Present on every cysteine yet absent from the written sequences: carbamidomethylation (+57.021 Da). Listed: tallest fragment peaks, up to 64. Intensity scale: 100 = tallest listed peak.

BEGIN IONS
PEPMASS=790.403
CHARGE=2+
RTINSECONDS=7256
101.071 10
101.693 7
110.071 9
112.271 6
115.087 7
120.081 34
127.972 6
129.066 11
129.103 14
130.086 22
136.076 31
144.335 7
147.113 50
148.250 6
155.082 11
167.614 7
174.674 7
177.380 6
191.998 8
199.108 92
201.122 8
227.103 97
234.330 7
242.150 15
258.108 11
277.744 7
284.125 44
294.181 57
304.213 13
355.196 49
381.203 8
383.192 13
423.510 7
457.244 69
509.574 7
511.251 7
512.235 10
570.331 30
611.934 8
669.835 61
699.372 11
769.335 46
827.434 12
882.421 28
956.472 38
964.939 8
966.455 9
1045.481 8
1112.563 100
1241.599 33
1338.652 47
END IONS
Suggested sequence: GAIPEGVEQEIYFK - secure
Mods: none
Molecular formula: C73H110N16O23
Bond coverage: 11 of 13
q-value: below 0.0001
Protein's organism: Homo sapiens
Fragment annotation: 147.11 y1, 294.18 y2, 457.24 y3, 570.33 y4, 699.37 y5, 827.43 y6, 956.47 y7, 1112.56 y9, 1241.60 y10, 1338.65 y11, 669.84 y11++, 129.07 b2, 242.15 b3, 129.10 y1-H2O, 130.09 y1-NH3, 101.07 a2, 199.11 PE-CO internal, 227.10 PE internal, 258.11 EQ internal, 284.13 PEG internal, 383.19 PEGV internal, 512.24 PEGVE internal, 120.08 imm(F), 136.08 imm(Y)

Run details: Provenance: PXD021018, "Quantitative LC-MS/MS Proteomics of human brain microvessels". Sample organism: Homo sapiens. Proteins were subjected to digestion with trypsin. Spectra from Q Exactive HF, fragmentation method HCD.